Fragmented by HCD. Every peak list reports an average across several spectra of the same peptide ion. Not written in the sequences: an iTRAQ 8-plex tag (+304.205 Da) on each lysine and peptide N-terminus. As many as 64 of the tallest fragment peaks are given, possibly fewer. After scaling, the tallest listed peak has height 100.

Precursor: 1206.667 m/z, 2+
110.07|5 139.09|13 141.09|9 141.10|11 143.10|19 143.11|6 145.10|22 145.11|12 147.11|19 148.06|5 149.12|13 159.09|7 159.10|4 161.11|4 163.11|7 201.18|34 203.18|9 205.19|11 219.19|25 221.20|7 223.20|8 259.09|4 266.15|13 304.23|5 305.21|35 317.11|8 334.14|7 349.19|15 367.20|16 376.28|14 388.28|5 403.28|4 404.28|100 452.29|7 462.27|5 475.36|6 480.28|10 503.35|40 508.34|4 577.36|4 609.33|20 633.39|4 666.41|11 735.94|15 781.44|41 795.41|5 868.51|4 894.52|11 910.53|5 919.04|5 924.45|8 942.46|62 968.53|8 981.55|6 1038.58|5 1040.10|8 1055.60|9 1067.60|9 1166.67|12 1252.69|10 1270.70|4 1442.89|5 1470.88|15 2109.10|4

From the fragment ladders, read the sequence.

The precursor, m/z 1206.667 with charge state 2+, has neutral mass 2411.319 Da.

We read the y series from the C-terminus, starting from water plus a proton (19.018):
y1 148.06: +129.04 = E
y2 334.14: +186.08 = W
y? 942.46: +608.32 = a gap of unknown composition
Going from the last y ion to the whole peptide (MH+): 1469.87 = a gap of unknown composition

With a proton (1.007) as the starting point, the b ladder from the N-terminus reads:
b1 404.28: +403.27 = V with the terminal +304.21
b2 503.35: +99.07 = V
b3 666.41: +163.06 = Y
b4 781.44: +115.03 = D
b5 894.52: +113.08 = L/I
b6 981.55: +87.03 = S
b7 1038.58: +57.03 = G
b8 1470.88: +432.30 = K(+304.21)

From these steps alone: VVYDLSGK<608.32>WE. Each L may be isoleucine.

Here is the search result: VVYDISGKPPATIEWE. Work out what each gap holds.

PPATIE weighs 608.317, for the gap of 608.32.
Peptide mass: 2411.320 Da (calculated).

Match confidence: 0.99
Peak assignments: y1 = 148.06; imm. W = 159.09; internal PPA = 266.15; cleaved tag = 305.21; y2 = 334.14; internal PPAT = 367.20; a1 = 376.28; b1 = 404.28; a2 = 475.36; internal PPATI = 480.28; b2 = 503.35; internal SGK = 577.36; internal PPATIE = 609.33; b3 = 666.41; b8^2 = 735.94; b4 = 781.44; b11^2 = 868.51; b5 = 894.52; b12-17^2 = 910.53; b12^2 = 919.04; y8-18 = 924.45; y8 = 942.46; b6 = 981.55; b7 = 1038.58; b14^2 = 1040.10; a8 = 1442.89; b8 = 1470.88